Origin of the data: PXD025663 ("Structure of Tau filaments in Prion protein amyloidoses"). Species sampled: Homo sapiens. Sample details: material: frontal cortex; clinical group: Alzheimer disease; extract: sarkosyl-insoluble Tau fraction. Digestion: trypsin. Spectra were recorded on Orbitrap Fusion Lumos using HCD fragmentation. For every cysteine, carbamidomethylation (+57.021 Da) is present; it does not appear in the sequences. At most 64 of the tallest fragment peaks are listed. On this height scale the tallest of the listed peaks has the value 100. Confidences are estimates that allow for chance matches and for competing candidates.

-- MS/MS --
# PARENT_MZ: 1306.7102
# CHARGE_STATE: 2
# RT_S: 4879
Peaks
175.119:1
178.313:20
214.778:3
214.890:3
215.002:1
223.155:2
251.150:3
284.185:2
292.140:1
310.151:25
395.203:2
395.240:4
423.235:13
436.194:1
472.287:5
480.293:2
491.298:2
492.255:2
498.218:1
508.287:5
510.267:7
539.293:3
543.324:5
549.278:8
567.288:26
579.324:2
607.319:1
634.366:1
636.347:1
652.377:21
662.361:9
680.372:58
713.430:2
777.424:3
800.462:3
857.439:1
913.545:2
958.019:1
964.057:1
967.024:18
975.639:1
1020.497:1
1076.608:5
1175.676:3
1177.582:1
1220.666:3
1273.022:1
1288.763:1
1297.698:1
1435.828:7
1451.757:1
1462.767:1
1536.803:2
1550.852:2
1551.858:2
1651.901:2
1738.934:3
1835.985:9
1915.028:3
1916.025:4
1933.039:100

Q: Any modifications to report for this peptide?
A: Negative.

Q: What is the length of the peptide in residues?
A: The peptide has 25 residues.

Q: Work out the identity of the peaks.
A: 175.119 y1 | 472.287 y4 | 543.324 y5 | 713.430 y7 | 800.462 y8 | 913.545 y9 | 1076.608 y10 | 1175.676 y11 | 1288.763 y12 | 1435.828 y13 | 1550.852 y14 | 1651.901 y15 | 1738.934 y16 | 1835.985 y17 | 1933.039 y18 | 967.024 y18(2+) | 1220.666 y23(2+) | 310.151 b3 | 423.235 b4 | 510.267 b5 | 567.288 b6 | 680.372 b7 | 777.424 b8 | 1177.582 b12 | 1536.803 b15 | 1915.028 y18-H2O | 1916.025 y18-NH3 | 958.019 y18-H2O(2+) | 292.140 b3-H2O | 492.255 b5-H2O | 549.278 b6-H2O | 662.361 b7-H2O | 395.240 a4 | 539.293 a6 | 652.377 a7 | 1297.698 parent-H2O(2+) | 223.155 HI-CO internal | 251.150 HI internal | 395.203 HISG internal | 498.218 PPSTD internal | 1551.858 y14+i

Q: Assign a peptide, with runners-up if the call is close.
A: TAHISGLPPSTDFIVYLSGLAPSIR
Conf.: high, 99%

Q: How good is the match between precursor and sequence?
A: Theoretical m/z 1306.7078; mass error +1.9 ppm.

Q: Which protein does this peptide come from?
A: Tenascin (TNC, P24821), residues 1492 to 1516.